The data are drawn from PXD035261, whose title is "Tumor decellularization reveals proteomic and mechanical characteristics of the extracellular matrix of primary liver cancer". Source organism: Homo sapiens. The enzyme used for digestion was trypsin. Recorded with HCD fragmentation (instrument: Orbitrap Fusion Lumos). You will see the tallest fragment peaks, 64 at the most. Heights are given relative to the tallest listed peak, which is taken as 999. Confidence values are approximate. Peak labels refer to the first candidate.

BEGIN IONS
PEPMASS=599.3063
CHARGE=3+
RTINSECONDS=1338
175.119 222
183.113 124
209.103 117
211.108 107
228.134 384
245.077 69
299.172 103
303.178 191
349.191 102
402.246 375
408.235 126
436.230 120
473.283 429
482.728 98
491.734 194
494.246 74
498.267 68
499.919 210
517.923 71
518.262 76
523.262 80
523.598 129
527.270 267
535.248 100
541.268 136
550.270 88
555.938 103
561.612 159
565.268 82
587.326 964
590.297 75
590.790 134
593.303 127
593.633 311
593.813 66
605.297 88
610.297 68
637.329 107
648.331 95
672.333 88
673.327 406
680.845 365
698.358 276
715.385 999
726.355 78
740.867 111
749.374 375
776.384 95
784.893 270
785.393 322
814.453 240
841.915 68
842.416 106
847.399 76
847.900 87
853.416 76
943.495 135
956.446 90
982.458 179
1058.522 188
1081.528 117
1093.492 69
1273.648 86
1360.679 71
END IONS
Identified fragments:
| m/z | ion |
|---|---|
| 175.119 | y1 |
| 209.103 | internal AH |
| 211.108 | b2-NH3 |
| 228.134 | b2 |
| 245.077 | internal DE |
| 299.172 | b3 |
| 303.178 | y2 |
| 402.246 | y3 |
| 408.235 | a4 |
| 436.230 | b4 |
| 473.283 | y4 |
| 482.728 | b9-H2O++ |
| 491.734 | b9++ |
| 499.919 | y13+++ |
| 523.262 | b5 |
| 523.598 | y14+++ |
| 541.268 | b10++ |
| 561.612 | y15+++ |
| 587.326 | y5 |
| 593.303 | prec-H2O+++ |
| 593.633 | prec-NH3+++ |
| 593.813 | y10++ |
| 605.297 | b11++ |
| 610.297 | b6 |
| 637.329 | y11++ |
| 672.333 | y12-NH3++ |
| 680.845 | y12++ |
| 698.358 | y6-NH3 |
| 715.385 | y6 |
| 740.867 | y13-NH3++ |
| 749.374 | y13++ |
| 776.384 | y14-NH3++ |
| 784.893 | y14++ |
| 785.393 | y14++ 13C |
| 814.453 | y7 |
| 841.915 | y15++ |
| 842.416 | y15++ 13C |
| 853.416 | b8 |
| 943.495 | y8 |
| 982.458 | b9 |
| 1058.522 | y9 |
| 1081.528 | b10 |
| 1273.648 | y11 |
| 1360.679 | y12 |
Match: LNAHSSKDEVQNAVQR
Estimated probability: 0.99
PTMs: none | Elemental formula: C73H122N26O27 | Protein: Collagen alpha-3(VI) chain (COL6A3, P12111) | Protein's organism: Homo sapiens | Precursor neutral mass: 1794.897 Da | Stretches of unproven order: none